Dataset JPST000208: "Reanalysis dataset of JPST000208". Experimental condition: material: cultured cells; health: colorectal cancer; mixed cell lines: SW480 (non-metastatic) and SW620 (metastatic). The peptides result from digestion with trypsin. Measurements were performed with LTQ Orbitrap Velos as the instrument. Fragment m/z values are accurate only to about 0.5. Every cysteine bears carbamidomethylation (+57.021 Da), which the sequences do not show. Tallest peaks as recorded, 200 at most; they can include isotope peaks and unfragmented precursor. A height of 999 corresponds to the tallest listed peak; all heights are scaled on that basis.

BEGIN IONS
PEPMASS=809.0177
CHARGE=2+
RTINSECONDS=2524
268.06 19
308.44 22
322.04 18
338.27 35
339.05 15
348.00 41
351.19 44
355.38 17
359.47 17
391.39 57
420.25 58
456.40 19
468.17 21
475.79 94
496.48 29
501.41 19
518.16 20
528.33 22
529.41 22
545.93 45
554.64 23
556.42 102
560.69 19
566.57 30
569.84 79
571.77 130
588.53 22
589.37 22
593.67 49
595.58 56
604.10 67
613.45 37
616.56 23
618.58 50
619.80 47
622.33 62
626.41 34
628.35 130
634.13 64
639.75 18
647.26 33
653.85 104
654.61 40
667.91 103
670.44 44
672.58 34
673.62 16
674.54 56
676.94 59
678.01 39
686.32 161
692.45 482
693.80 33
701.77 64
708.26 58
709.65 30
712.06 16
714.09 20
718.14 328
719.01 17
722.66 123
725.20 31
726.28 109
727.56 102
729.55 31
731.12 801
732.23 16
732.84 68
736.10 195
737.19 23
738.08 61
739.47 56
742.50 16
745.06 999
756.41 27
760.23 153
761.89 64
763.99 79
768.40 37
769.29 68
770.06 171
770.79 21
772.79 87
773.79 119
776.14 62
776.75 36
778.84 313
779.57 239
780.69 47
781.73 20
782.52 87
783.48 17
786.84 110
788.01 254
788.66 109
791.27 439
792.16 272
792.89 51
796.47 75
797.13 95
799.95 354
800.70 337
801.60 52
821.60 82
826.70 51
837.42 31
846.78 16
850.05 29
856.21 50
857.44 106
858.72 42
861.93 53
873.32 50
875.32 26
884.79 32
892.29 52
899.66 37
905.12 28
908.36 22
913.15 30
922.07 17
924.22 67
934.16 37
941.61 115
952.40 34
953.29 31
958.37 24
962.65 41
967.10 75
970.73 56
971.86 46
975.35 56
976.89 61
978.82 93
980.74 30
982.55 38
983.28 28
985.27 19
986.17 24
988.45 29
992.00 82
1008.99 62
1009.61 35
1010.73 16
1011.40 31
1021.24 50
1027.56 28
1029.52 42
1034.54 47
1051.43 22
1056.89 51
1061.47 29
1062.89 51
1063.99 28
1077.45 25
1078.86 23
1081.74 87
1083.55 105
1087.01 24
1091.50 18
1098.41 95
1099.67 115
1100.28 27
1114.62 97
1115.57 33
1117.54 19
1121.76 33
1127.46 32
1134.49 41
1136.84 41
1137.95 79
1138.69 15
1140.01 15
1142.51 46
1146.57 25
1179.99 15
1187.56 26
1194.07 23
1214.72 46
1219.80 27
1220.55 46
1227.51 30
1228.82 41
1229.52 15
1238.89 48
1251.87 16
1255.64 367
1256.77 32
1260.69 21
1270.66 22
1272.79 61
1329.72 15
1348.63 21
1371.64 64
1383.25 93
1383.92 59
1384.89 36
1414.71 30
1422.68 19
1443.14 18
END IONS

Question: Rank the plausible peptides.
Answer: FVTGNKILRILKSK
Chance of being right: 99%

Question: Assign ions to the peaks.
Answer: y5 588.53 | b6 647.26 | y12²⁺ 686.32 | b12²⁺ 692.45 | b7 760.23 | parent-H2O²⁺ 799.95 | y7 857.44 | y8 970.73 | b9 1029.52 | y9-NH3 1081.74 | b11 1255.64 | b11 isotope 1256.77 | b12 1383.92 | b12 isotope 1384.89

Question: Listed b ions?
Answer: b6, b7, b9, b11 and b12.

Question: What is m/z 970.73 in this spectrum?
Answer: m/z 970.73 is identified as y8, representing the last 8 residues (ILRILKSK), charge 1+.

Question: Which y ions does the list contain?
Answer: y5, y7, y8 and y12.